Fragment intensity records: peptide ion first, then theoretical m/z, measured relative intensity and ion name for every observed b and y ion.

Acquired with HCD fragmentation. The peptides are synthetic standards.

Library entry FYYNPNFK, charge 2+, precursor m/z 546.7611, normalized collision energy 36
peak(505.277, 999) "y4"
peak(782.383, 340) "y6"
peak(294.181, 200) "y2"
peak(619.320, 180) "y5"
peak(311.139, 140) "b2"
peak(408.224, 110) "y3"
peak(945.446, 80) "y7"
peak(147.113, 40) "y1"
peak(473.227, 30) "y7^2"

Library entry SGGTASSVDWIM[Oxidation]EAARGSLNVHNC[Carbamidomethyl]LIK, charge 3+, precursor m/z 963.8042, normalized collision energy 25
peak(1258.623, 999) "y22^2"
peak(1122.057, 847) "y19^2"
peak(1215.107, 645) "y21^2"
peak(1171.591, 455) "y20^2"
peak(1294.141, 278) "y23^2"
peak(914.961, 266) "y16^2"
peak(303.130, 253) "b4"
peak(374.167, 240) "b5"
peak(1064.543, 228) "y18^2"
peak(971.503, 190) "y17^2"
peak(461.199, 164) "b6"
peak(997.525, 126) "y8"
peak(762.326, 101) "b9"
peak(741.404, 89) "y13^2"
peak(784.413, 89) "y6"
peak(647.354, 76) "y5"
peak(147.113, 63) "y1"
peak(202.082, 63) "b3"
peak(548.231, 63) "b7"
peak(647.299, 63) "b8"
peak(1053.500, 63) "b21^2"
peak(145.061, 51) "b2"
peak(776.922, 51) "y14^2"
peak(841.444, 51) "y15^2"
peak(1344.665, 51) "y24^2"
peak(948.406, 38) "b10"

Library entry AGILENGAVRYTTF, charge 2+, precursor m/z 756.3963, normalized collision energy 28
peak(242.150, 999) "b3"
peak(1028.516, 919) "y9"
peak(1157.559, 839) "y10"
peak(914.473, 539) "y8"
peak(267.134, 500) "y2"
peak(687.346, 440) "y5"
peak(786.414, 290) "y6"
peak(1270.643, 280) "y11"
peak(355.234, 260) "b4"
peak(1245.659, 200) "b12"
peak(857.452, 180) "y7"
peak(166.086, 170) "y1"
peak(484.277, 160) "b5"
peak(981.548, 160) "b10"
peak(491.277, 100) "b10^2"
peak(1144.611, 100) "b11"
peak(635.825, 90) "y11^2"
peak(623.333, 80) "b12^2"
peak(598.320, 60) "b6"
peak(368.182, 50) "y3"
peak(572.809, 50) "b11^2"
peak(726.378, 50) "b8"
peak(825.446, 50) "b9"
peak(531.245, 40) "y4"
peak(655.341, 40) "b7"
peak(692.367, 30) "y12^2"
peak(579.283, 20) "y10^2"
peak(1346.706, 20) "b13"
peak(514.762, 10) "y9^2"

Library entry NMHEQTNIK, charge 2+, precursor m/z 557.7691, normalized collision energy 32
peak(435.227, 999) "y7^2"
peak(732.389, 529) "y6"
peak(147.113, 450) "y1"
peak(869.448, 440) "y7"
peak(855.341, 230) "b7"
peak(260.197, 210) "y2"
peak(383.150, 190) "b3"
peak(603.346, 190) "y5"
peak(500.748, 160) "y8^2"
peak(475.287, 110) "y4"
peak(741.298, 90) "b6"
peak(512.192, 70) "b4"
peak(246.091, 50) "b2"
peak(374.240, 50) "y3"
peak(640.251, 50) "b5"
peak(968.425, 40) "b8"

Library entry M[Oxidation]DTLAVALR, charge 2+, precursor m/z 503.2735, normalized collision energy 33
peak(529.346, 999) "y5"
peak(263.070, 629) "b2"
peak(642.430, 609) "y6"
peak(458.309, 440) "y4"
peak(743.477, 420) "y7"
peak(359.240, 340) "y3"
peak(175.119, 280) "y1"
peak(364.117, 210) "b3"
peak(858.504, 170) "y8"
peak(288.203, 70) "y2"
peak(548.238, 30) "b5"
peak(477.201, 20) "b4"

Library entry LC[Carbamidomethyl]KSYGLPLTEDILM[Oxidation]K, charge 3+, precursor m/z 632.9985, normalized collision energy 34
peak(865.434, 999) "y7"
peak(822.418, 569) "b7"
peak(294.148, 509) "y2"
peak(709.334, 390) "b6"
peak(407.232, 360) "y3"
peak(538.289, 360) "y9^2"
peak(764.386, 360) "y6"
peak(635.343, 310) "y5"
peak(978.518, 280) "y8"
peak(274.122, 230) "b2"
peak(802.424, 230) "b14^2"
peak(1075.570, 220) "y9"
peak(147.113, 190) "y1"
peak(520.316, 180) "y4"
peak(489.249, 80) "b4"
peak(402.217, 50) "b3"
peak(460.239, 50) "b8^2"
peak(652.312, 50) "b5"
peak(919.471, 50) "b8"
peak(1032.555, 50) "b9"
peak(411.713, 30) "b7^2"
peak(623.342, 30) "y11^2"
peak(245.128, 20) "b4^2"
peak(355.171, 20) "b6^2"
peak(433.220, 20) "y7^2"
peak(892.452, 20) "y15^2"